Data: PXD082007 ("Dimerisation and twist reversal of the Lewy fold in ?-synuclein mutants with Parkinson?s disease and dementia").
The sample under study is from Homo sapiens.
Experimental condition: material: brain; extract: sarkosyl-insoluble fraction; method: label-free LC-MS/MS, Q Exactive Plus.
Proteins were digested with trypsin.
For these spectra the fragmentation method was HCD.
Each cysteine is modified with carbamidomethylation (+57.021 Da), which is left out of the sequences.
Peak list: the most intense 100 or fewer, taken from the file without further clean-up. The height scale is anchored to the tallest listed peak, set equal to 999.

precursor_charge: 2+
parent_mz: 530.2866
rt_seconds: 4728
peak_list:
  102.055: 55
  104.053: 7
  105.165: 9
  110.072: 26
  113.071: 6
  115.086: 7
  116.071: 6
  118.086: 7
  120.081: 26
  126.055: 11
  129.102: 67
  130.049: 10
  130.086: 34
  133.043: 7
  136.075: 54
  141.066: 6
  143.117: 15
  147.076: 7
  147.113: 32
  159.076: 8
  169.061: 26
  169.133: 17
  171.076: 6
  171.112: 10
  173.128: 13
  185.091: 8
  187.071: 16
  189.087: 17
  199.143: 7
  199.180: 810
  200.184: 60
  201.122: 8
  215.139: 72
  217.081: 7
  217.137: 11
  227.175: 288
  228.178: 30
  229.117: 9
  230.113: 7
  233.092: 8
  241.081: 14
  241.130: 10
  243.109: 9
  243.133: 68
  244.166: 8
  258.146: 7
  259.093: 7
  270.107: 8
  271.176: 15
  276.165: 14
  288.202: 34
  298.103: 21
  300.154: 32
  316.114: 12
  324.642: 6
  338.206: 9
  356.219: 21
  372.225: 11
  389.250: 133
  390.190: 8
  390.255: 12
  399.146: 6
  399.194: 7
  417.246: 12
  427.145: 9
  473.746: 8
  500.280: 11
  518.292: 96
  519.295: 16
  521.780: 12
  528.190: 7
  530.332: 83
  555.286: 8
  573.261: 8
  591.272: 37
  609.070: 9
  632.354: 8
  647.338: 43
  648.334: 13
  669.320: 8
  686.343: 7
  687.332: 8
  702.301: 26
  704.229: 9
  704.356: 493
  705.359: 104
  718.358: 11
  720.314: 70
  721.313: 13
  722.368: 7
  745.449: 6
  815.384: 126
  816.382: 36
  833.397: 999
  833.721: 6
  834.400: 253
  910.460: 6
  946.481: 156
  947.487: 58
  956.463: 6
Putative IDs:
  LLEGEETRL (confidence 99%)
Elemental formula: C45H78N12O17 | Error: -2.0 ppm | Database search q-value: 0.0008 | Protein match: Neurofilament light polypeptide (NEFL, P07196) | Protein positions: 392-400 | Protein's organism: Homo sapiens | Observed mass: 1058.559 Da | Cleavage: one end was not made by the enzyme | Residues the ladder does not order: R8-L9
Peak annotations: 102.055 (immonium E); 159.076 (EG-CO internal); 169.061 (EG-H2O internal); 187.071 (EG internal); 199.180 (a2); 200.184 (a2 13C); 215.139 (LE-CO internal); 227.175 (b2); 228.178 (b2 13C); 241.081 (EE-H2O internal); 243.133 (LE internal); 259.093 (EE internal); 271.176 (y2-NH3); 288.202 (y2); 298.103 (EGE-H2O internal); 300.154 (LEG internal); 316.114 (EGE internal); 338.206 (b3-H2O); 356.219 (b3); 372.225 (y3-NH3); 389.250 (y3); 390.255 (y3 13C); 473.746 (y8 2+); 500.280 (y4-H2O); 518.292 (y4); 519.295 (y4 13C); 647.338 (y5); 686.343 (y6-H2O); 687.332 (y6-NH3); 704.356 (y6); 705.359 (y6 13C); 815.384 (y7-H2O); 816.382 (y7-H2O 13C); 833.397 (y7); 834.400 (y7 13C); 910.460 (b8-H2O); 946.481 (y8); 947.487 (y8 13C)